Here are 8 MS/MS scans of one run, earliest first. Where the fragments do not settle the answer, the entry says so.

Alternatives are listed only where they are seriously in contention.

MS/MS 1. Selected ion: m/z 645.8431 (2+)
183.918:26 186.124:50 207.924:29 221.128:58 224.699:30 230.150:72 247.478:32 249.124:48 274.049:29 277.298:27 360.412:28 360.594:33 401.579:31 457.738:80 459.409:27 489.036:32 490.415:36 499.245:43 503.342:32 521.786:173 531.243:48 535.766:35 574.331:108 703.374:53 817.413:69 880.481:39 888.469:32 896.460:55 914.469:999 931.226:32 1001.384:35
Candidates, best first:
1. FTKPNEGVAATR | probable
Explained intensity: 71%
Cleavages seen: 5 of 11
Source protein: Glycosyl transferase (CT0216, Q8KFV4)
Residues: 52-63
Organism: Chlorobaculum tepidum
Precursor neutral mass: 1289.672 Da
Fragment matches: 574.331 (y6); 703.374 (y7); 817.413 (y8); 914.469 (y9); 457.738 (y9++); 521.786 (y10++); 249.124 (b2); 896.460 (y9-H2O); 221.128 (a2); 230.150 (internal-TK)

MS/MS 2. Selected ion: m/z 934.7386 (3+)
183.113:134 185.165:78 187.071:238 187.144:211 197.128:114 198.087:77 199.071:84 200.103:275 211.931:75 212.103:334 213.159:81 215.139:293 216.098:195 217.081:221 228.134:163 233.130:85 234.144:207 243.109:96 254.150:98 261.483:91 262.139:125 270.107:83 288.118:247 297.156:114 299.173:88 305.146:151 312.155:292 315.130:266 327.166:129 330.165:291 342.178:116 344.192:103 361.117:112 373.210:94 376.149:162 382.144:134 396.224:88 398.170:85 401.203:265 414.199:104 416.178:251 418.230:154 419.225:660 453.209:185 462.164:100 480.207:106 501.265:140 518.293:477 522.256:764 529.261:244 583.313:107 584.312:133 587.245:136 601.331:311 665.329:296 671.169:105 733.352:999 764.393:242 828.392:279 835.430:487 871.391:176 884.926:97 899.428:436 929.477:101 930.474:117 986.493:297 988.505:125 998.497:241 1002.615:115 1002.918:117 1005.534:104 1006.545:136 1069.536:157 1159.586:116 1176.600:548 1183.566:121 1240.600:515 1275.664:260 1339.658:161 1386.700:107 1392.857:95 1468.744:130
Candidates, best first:
1. TNMDEFAM[Oxidation]GSSNENSAIGPVPNPYDK picked at isotope +1 | likely
Precursor neutral mass: 2801.194 Da (M+1 peak)
Fragment matches: 262.139 (y2); 522.256 (y4); 733.352 (y6); 929.477 (y8); 986.493 (y9); 216.098 (b2); 462.164 (b4); 198.087 (b2-H2O); 199.071 (b2-NH3); 930.474 (y8 isotope)

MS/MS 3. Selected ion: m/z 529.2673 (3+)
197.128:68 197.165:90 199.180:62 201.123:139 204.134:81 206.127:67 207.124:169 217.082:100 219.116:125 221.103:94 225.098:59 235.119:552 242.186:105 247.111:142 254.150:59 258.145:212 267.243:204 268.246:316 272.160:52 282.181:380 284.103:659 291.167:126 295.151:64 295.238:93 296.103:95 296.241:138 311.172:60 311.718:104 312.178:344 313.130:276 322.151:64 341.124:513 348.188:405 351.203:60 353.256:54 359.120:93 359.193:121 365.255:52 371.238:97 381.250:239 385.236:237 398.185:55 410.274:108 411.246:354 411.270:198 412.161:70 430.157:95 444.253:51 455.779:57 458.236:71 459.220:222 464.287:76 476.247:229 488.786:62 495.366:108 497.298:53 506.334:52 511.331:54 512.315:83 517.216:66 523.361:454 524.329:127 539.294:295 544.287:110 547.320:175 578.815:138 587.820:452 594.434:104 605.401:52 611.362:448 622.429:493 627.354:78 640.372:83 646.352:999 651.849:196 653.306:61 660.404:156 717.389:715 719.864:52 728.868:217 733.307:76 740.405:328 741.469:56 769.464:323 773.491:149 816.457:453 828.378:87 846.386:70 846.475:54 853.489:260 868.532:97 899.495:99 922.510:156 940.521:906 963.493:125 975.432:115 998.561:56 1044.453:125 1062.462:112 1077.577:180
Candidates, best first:
1. WN[Ammonia-loss]GAPHSIESLVHR | likely
Precursor neutral mass: 1584.780 Da
Fragment matches: 312.178 (y2); 411.246 (y3); 206.127 (y3++); 524.329 (y4); 611.362 (y5); 740.405 (y6); 853.489 (y7); 940.521 (y8); 1077.577 (y9); 539.294 (y9++); 587.820 (y10++); 651.849 (y12++); 284.103 (b2); 341.124 (b3); 412.161 (b4); 733.307 (b7); 846.386 (b8); 975.432 (b9); 1062.462 (b10); 295.151 (y2-NH3); 922.510 (y8-H2O); 578.815 (y10-H2O++); 828.378 (b8-H2O); 1044.453 (b10-H2O); 313.130 (a3); 322.151 (internal-PHS)

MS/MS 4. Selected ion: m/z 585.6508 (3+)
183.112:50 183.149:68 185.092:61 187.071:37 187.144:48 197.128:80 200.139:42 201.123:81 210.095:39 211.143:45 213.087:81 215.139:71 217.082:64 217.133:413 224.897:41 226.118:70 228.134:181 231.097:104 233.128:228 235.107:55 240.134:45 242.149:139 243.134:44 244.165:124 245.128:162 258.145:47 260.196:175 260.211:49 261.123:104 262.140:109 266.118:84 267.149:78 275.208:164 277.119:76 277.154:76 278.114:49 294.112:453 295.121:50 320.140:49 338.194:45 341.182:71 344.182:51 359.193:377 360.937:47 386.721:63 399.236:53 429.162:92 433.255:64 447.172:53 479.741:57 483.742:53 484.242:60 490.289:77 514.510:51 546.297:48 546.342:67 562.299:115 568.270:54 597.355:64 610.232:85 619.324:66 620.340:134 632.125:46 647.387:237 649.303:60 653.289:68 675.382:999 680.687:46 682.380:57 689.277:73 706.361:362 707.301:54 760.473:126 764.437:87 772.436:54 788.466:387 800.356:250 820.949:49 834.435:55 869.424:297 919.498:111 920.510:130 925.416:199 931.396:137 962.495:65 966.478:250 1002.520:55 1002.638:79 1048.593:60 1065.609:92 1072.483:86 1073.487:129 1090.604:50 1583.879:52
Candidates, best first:
1. IYRIEIPYSETEIK picked at isotope +1 | confident
Explained intensity: 38%
Cleavages seen: 10 of 13
Source protein: Branched-chain-amino-acid aminotransferase (ilvE, Q8KC21)
Residues: 65-78
Organism: Chlorobaculum tepidum
Precursor neutral mass: 1753.931 Da (M+1 peak)
Fragment matches: 260.196 (y2); 490.289 (y4); 619.324 (y5); 706.361 (y6); 869.424 (y7); 966.478 (y8); 483.742 (y8++); 277.154 (b2); 433.255 (b3); 217.133 (b3++); 546.342 (b4); 675.382 (b5); 338.194 (b5++); 788.466 (b6); 647.387 (a5); 760.473 (a6); 344.182 (internal-TEI); 399.236 (internal-RIE); 447.172 (internal-SETE); 562.299 (internal-YRIE); 484.242 (y8++ isotope)

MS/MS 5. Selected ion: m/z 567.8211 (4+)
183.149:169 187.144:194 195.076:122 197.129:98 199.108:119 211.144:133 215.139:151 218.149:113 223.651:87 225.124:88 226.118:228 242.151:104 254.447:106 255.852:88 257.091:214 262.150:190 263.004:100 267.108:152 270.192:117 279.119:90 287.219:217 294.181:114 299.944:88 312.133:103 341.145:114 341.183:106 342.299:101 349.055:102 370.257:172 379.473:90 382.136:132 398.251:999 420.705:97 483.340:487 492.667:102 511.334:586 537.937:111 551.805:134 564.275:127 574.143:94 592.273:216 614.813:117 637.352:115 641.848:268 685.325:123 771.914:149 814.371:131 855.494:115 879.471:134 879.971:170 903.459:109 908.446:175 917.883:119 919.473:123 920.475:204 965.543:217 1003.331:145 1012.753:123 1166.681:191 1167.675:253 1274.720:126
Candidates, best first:
1. RIQIPLDEHPT[Dehydrated]IEQLTALAK | unlikely
2. RIQIPLDEHPTIEQLT[Dehydrated]ALAK | unlikely
The peaks do not settle the modification site.
Precursor neutral mass: 2267.255 Da
Fragment matches for the leading candidate: 218.149 (y2); 1166.681 (y11); 879.471 (y16++); 270.192 (b2); 398.251 (b3); 511.334 (b4); 965.543 (b8); 551.805 (b9++); 641.848 (b11++); 855.494 (y8-H2O); 370.257 (a3); 483.340 (a4); 294.181 (internal-PT[Dehydrated]I); 382.136 (internal-DEH); 592.273 (internal-PLDEH); 879.971 (y16++ isotope); 1167.675 (y11 isotope)

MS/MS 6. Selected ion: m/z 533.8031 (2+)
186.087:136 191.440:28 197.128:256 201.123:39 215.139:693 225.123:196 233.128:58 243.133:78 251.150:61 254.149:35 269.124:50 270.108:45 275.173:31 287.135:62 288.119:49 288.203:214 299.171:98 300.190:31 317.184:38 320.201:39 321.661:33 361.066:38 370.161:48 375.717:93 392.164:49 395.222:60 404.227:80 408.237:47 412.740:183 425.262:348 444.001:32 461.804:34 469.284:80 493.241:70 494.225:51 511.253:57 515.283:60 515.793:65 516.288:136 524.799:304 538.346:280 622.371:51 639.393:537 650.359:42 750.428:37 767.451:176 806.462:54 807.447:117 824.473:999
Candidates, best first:
1. ELGQTLHIR | confident
Explained intensity: 79%
Cleavages seen: 7 of 8
Source protein: Large ribosomal subunit protein bL25 (rplY, Q8KCQ1)
Residues: 150-158
Organism: Chlorobaculum tepidum
Precursor neutral mass: 1065.592 Da
Fragment matches: 288.203 (y2); 425.262 (y3); 538.346 (y4); 639.393 (y5); 320.201 (y5++); 767.451 (y6); 824.473 (y7); 412.740 (y7++); 469.284 (y8++); 243.133 (b2); 408.237 (y3-NH3); 622.371 (y5-NH3); 750.428 (y6-NH3); 375.717 (y6-NH3++); 806.462 (y7-H2O); 807.447 (y7-NH3); 404.227 (y7-NH3++); 225.123 (b2-H2O); 511.253 (b5-H2O); 215.139 (a2); 524.799 (p-H2O++); 186.087 (internal-GQ); 251.150 (internal-LH); 269.124 (internal-GQT-H2O); 287.135 (internal-GQT); 299.171 (internal-LGQ)

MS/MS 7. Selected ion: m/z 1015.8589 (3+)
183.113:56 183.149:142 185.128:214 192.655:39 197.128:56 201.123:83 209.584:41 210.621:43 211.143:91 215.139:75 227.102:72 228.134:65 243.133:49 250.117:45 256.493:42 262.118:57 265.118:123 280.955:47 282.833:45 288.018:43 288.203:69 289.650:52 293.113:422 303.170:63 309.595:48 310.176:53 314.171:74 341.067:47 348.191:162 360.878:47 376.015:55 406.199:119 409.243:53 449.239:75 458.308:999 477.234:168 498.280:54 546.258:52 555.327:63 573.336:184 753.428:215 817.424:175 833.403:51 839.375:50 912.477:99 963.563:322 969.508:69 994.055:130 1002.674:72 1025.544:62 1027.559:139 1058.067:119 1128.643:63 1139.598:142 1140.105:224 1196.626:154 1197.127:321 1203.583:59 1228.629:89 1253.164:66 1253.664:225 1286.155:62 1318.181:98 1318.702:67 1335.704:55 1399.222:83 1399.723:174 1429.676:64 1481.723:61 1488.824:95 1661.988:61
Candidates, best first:
1. AIYELNYELNNRPEWLPIPM[Oxidation]N[Deamidated]GILR | probable
Explained intensity: 45%
Cleavages seen: 10 of 24
Source protein: Maltokinase (treS, Q8KAR7)
Residues: 1080-1104
Organism: Chlorobaculum tepidum
Precursor neutral mass: 3044.555 Da
Fragment matches: 288.203 (y2); 458.308 (y4); 573.336 (y5); 817.424 (y7); 1027.559 (y9); 1025.544 (y17++); 1228.629 (y20++); 185.128 (b2); 348.191 (b3); 477.234 (b4); 753.428 (y7-CH4SO); 963.563 (y9-CH4SO); 1488.824 (y13-CH4SO); 1196.626 (y20-CH4SO++); 449.239 (a4); 406.199 (internal-IYE); 498.280 (internal-LNNR); 1197.127 (y20-CH4SO++ isotope)

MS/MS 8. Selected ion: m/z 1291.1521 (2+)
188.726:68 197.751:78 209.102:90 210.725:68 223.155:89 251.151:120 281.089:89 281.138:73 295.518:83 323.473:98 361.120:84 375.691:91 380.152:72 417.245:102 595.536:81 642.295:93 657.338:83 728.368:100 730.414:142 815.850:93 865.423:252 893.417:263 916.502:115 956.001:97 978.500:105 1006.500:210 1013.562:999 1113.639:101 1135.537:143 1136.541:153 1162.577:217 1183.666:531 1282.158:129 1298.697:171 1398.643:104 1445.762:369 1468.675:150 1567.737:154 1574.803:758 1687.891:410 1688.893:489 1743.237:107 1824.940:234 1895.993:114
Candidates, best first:
1. TSIGYYAHIEFDAVPSVIAEIER picked at isotope +1 | confident
Explained intensity: 75%
Cleavages seen: 12 of 22
Source protein: Small ribosomal subunit protein bS6 (rpsF, Q8KAM1)
Residues: 58-80
Organism: Chlorobaculum tepidum
Precursor neutral mass: 2580.290 Da (M+1 peak)
Fragment matches: 417.245 (y3); 730.414 (y6); 916.502 (y8); 1013.562 (y9); 1183.666 (y11); 1298.697 (y12); 1445.762 (y13); 1574.803 (y14); 1687.891 (y15); 1824.940 (y16); 1895.993 (y17); 893.417 (b8); 1006.500 (b9); 1135.537 (b10); 1468.675 (b13); 1567.737 (b14); 865.423 (a8); 978.500 (a9); 209.102 (internal-AH); 223.155 (internal-HI-CO); 251.151 (internal-HI); 1136.541 (b10 isotope); 1688.893 (y15 isotope)

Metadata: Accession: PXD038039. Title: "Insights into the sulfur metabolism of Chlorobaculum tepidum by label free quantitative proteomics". Sample organism: Chlorobaculum tepidum TLS. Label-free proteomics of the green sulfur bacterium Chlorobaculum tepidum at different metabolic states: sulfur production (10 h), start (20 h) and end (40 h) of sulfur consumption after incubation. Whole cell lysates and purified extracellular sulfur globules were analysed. The sample: material: whole cell lysate; time: 20 hours post incubation. Cleaved with trypsin. MS/MS fragmentation: HCD.